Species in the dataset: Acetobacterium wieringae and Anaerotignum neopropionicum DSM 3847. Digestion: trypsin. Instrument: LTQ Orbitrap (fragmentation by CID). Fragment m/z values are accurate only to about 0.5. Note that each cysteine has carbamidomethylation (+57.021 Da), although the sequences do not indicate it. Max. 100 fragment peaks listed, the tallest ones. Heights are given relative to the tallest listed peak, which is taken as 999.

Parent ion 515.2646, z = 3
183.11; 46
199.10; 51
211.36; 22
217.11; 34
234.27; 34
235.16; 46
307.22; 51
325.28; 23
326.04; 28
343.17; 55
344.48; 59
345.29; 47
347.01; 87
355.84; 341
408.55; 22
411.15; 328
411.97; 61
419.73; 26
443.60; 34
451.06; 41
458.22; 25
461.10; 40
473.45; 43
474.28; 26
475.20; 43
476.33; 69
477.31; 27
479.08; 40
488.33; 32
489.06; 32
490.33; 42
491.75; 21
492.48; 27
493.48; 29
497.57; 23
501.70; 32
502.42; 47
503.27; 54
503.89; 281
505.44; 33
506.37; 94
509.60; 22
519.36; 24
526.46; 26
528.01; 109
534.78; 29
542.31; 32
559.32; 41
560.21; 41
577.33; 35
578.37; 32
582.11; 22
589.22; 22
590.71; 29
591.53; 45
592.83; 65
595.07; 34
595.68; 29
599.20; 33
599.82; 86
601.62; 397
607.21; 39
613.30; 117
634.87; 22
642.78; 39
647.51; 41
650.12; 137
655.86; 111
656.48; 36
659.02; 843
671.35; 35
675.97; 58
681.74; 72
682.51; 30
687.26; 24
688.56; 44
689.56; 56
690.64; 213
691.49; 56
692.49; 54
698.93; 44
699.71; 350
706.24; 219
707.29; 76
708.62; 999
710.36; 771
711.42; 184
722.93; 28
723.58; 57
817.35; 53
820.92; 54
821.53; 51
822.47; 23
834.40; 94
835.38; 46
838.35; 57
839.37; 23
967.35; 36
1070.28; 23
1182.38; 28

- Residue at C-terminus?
  The residue is lysine (K).

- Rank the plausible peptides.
  KVDFSEQPHELSK
Confidence: secure

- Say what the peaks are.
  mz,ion
217.11,y2-NH3
343.17,b3
355.84,y6^2
411.15,y7-H2O^2 or y7-NH3^2
419.73,y7^2
476.33,y4
477.31,y4 M+1
490.33,b4
528.01,y9^2
534.78,b9^2
560.21,b5-NH3
577.33,b5
601.62,y10^2
613.30,y5
650.12,y11-H2O^2 or y11-NH3^2
655.86,b11^2
659.02,y11^2
690.64,b12-H2O^2 or b12-NH3^2
699.71,b12^2
706.24,b6
707.29,b6 M+1
708.62,y12^2
710.36,y6
711.42,y6 M+1
834.40,b7
835.38,b7 M+1
838.35,y7
839.37,y7 M+1

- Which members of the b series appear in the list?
  b3, b4, b5, b6, b7, b9, b11 and b12.

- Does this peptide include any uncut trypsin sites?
  1, on the C-terminal side of K1.

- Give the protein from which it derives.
  Iron-sulfur cluster carrier protein (LNN31_14680, A0ABY6HBY4, Acetobacterium wieringae), residues 20 to 32; number of other genes with the same peptide: 2.